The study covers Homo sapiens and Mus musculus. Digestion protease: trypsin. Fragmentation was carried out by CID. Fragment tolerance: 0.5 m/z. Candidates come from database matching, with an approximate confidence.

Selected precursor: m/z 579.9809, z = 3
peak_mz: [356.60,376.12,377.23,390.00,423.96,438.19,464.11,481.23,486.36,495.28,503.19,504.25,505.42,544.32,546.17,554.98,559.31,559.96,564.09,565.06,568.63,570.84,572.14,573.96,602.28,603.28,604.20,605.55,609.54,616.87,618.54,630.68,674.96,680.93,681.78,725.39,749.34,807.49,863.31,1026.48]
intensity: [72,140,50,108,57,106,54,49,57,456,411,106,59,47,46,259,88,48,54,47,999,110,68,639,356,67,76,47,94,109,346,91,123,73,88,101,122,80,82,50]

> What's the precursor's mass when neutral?
1736.921 Da, which is the difference m/z − 1.00728 multiplied by 3.

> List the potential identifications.
#1 [TMT6plex]-PHTFYNFVLTNR (99%)

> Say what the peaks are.
- 356.60: b4++
- 390.00: y3+
- 438.19: b5++
- 464.11: b2+
- 495.28: b6++
- 503.19: y4+
- 504.25: y4+ 13C
- 568.63: b7++
- 573.96: parent-H2O+++
- 602.28: y5+
- 603.28: y5+ 13C
- 618.54: b8++
- 674.96: b9++
- 725.39: b10++
- 749.34: y6+
- 863.31: y7+
- 1026.48: y8+

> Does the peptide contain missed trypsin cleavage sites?
Missed sites: 0.